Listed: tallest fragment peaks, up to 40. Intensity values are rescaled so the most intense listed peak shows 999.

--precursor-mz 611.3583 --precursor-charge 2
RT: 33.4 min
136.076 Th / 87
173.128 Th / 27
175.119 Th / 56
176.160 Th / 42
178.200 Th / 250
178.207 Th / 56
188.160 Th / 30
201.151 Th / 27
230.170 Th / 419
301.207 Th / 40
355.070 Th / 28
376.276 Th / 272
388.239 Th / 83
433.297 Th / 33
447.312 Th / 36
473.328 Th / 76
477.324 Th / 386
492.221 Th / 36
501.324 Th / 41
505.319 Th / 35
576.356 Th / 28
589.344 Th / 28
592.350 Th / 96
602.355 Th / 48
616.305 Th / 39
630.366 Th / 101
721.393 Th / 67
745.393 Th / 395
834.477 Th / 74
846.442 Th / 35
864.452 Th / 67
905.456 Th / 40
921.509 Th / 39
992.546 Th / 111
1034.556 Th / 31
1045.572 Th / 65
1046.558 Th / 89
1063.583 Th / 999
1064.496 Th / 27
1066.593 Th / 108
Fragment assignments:
376.276 y1+
477.324 y2+
834.477 y5+
921.509 y6+
301.207 b1+
388.239 b2+
745.393 b5+
846.442 b6+
589.344 y3-NH3+
602.355 precursor-H2O++
230.170 tag ion
Top candidate: [TMT6plex]-ASDLETK[TMT6plex]
Assignment confidence: 0.50
Alternative assignments: [TMT6plex]-ASLDETK[TMT6plex] (confidence 0.25)

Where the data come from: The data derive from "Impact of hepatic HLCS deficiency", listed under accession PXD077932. This sample is of Mus musculus origin. Study of how liver-specific loss of the biotin ligase Hlcs, which removes all biotin-dependent carboxylation, changes the liver proteome. Livers of 24 h fasted Hlcs floxed mice injected with eGFP (control) or iCre virus were pooled in one TMT 10-plex set and fractionated into 24 fractions. Conditions of this sample: run type: fraction series; material: liver; genotype: Hlcs floxed; time: 24 h fasted; tmt mix: eGFP-injected control and iCre-injected Hlcs liver knockout; fraction: 17. Digestion protease: trypsin. Tandem mass spectra were obtained on Orbitrap Fusion Lumos by means of HCD fragmentation.